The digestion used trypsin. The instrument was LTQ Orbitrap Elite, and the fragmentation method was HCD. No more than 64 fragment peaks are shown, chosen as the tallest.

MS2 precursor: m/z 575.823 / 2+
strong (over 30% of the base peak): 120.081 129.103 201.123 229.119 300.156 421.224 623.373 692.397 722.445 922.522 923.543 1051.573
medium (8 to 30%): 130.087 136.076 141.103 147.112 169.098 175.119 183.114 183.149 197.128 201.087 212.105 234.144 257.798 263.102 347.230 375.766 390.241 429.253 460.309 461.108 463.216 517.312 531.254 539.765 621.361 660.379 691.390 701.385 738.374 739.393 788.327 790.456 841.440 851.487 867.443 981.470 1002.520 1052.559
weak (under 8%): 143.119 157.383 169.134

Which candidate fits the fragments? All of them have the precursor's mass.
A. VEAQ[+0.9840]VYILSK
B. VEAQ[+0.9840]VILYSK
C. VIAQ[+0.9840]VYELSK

Candidate A: VEAQ[+0.9840]VYILSK.

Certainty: 99%
Peak assignments:
y1-H2O 129.10
y1-NH3 130.09
Y immonium 136.08
y1 147.11
int. EA 201.09
a2 201.12
b2 229.12
y2 234.14
b3 300.16
y3 347.23
int. YIL 390.24
y4 460.31
int. AQ[+0.9840]VY 463.22
y5 623.37
y6 722.45
y7 851.49
y8 922.52
y9 1051.57